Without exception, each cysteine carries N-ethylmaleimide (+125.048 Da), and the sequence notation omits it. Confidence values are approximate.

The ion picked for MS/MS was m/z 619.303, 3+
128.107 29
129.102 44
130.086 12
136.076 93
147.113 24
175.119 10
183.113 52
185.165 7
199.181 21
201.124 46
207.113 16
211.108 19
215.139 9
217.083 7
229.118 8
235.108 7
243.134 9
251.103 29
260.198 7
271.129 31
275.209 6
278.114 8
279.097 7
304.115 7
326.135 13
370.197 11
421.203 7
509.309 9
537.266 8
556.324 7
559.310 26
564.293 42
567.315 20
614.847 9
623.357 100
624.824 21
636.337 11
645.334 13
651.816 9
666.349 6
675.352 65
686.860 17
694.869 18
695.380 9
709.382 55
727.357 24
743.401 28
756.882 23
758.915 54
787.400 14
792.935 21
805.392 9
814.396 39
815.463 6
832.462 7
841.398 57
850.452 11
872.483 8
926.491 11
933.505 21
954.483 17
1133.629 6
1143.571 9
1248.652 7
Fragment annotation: 147.113 y(1) | 260.198 y(2) | 832.462 y(6) | 933.505 y(7) | 1133.629 y(9) | 567.315 y(9)²⁺ | 1248.652 y(10) | 624.824 y(10)²⁺ | 675.352 y(11)²⁺ | 756.882 y(12)²⁺ | 814.396 y(13)²⁺ | 229.118 b(2) | 129.102 y(1)-H2O | 130.086 y(1)-NH3 | 666.349 y(11)-H2O²⁺ | 805.392 y(13)-H2O²⁺ | 211.108 b(2)-H2O | 326.135 b(3)-H2O | 201.124 a(2) | 304.115 int. TDS | 136.076 Y immonium
Proposed peptide: EVDYTDSLTEKEWLK (prob. 0.99)
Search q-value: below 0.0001 | Protein's organism: Drosophila melanogaster | Order taken from the database: E1-V2, S7-L8, E10-W13

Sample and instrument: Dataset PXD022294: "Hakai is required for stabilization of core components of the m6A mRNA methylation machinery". This sample is of Drosophila melanogaster origin. Recorded for this sample: strain: S2R+; material: cells; genotype: control knockdown (lacZ dsRNA). Digestion of the proteins employed trypsin. Acquisition details: instrument Q Exactive Plus, fragmentation HCD.